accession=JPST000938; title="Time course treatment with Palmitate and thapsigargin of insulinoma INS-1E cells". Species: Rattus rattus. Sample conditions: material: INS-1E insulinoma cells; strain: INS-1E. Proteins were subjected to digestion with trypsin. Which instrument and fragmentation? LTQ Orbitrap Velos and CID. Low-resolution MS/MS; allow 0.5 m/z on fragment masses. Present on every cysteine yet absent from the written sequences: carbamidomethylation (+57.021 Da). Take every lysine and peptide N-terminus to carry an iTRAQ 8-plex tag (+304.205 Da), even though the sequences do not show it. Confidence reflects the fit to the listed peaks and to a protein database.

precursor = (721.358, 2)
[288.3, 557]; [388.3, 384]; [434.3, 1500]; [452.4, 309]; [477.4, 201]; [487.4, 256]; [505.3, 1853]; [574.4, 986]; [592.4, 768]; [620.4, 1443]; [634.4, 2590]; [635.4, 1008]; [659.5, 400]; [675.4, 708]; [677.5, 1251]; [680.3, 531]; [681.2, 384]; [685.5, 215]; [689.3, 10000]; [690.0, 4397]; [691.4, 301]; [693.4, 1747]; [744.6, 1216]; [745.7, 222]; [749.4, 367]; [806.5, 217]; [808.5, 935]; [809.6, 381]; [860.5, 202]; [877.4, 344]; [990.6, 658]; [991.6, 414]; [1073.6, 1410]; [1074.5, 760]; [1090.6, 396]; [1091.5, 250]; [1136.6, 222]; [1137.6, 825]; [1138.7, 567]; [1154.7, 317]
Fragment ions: 288.3 is y2 +LR, 634.4 is y5 +GCE, 749.4 is y6 +D, 877.4 is y7 +Q, 990.6 is y8 +L, 452.4 is b1 +M[Oxidation], 693.4 is b3 +LQ, 808.5 is b4 +D, 1154.7 is b7 +GCE, 860.5 is y7-NH3, 675.4 is b3-H2O, 1136.6 is b7-H2O, 1137.6 is b7-NH3, 635.4 is y5 13C, 809.6 is b4 13C, 991.6 is y8 13C, 1138.7 is b7-NH3 13C
Possible identities: {"M[Oxidation]LQDGCELR": 0.99}
PTMs: oxidation on M1; Formula: C51[13C]7H100N17[15N]O20S2; Cleavages seen: 5 of 8; From protein: 3'-5' exoribonuclease 1 (Eri1, Q5FVR4); Position in protein: 305-313; Measured neutral mass: 1440.701 Da